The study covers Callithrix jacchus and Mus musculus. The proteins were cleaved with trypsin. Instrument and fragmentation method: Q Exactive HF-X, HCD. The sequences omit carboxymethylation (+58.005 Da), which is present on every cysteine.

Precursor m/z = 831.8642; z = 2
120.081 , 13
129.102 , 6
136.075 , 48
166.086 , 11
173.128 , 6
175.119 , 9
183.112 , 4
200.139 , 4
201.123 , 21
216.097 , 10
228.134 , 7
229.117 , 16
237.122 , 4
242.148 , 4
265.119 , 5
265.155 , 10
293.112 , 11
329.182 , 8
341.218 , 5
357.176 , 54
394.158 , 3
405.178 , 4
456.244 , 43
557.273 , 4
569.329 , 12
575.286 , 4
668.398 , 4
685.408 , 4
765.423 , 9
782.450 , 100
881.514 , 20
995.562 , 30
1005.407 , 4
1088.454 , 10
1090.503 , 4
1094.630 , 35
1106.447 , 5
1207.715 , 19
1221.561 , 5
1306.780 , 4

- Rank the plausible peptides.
  TVGM[Oxidation]VAGDEETYEVF (0.99)

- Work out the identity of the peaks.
    120.081 imm(F)
  136.075 imm(Y)
  166.086 y1+
  173.128 a2+
  183.112 b2-H2O+
  201.123 b2+
  228.134 int(VAG)
  265.155 y2+
  394.158 int(ETY)
  405.178 b4+
  557.273 b6-H2O+
  575.286 b6+
  1005.407 b10+
  1088.454 y9+
  1106.447 b11+

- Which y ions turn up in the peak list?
  y1, y2 and y9.

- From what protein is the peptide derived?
  Creatine kinase U-type, mitochondrial (Ckmt1, P30275, Mus musculus), residues 105 to 119; the same sequence is also encoded elsewhere (other genes: 2).

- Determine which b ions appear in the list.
  b2, b4, b6, b10 and b11.

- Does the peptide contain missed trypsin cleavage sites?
  No, none.